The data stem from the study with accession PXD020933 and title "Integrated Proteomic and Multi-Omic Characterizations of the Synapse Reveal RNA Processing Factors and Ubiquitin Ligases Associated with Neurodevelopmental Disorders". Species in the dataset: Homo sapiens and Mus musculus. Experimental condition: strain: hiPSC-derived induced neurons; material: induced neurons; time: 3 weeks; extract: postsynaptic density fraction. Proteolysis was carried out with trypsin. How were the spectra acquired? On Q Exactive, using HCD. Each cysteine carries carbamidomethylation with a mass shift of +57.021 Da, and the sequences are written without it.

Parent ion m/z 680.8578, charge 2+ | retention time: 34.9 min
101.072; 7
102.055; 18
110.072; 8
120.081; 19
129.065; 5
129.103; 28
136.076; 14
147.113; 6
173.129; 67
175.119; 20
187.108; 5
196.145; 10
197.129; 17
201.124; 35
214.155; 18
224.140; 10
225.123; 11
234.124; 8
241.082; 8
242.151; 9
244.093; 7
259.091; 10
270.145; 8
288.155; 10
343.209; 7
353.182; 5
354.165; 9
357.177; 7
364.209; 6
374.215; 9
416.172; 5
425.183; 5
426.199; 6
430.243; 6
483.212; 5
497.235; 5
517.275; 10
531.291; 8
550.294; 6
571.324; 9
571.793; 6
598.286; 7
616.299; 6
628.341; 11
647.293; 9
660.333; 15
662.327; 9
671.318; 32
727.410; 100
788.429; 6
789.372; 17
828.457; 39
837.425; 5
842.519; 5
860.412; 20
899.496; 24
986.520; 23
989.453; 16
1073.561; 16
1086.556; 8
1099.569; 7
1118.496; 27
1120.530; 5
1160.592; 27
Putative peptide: SLSSSATPLSSPAR (very strong, 99%)
Modifications: none | Formula: C56H97N17O22 | Monoisotopic mass: 1359.6994 Da | Bond coverage: 10 of 13 | Protein: Proline-rich protein 36 (PRR36, Q9H6K5) | Position in protein: 241-254 | Neutral mass: 1359.701 Da | Order not fixed by the main ion series: S1-L2, P8-L9, P12-A13
Assignments: 173.13 a2 | 175.12 y1 | 201.12 b2 | 270.15 b3-H2O | 288.16 b3 | 343.21 y3 | 357.18 b4-H2O | 364.21 y7^2 | 430.24 y4 | 517.28 y5 | 571.79 y12-H2O^2 | 616.30 b7-H2O | 628.34 y13-H2O^2 | 727.41 y7 | 828.46 y8 | 899.50 y9 | 986.52 y10 | 1073.56 y11 | 1160.59 y12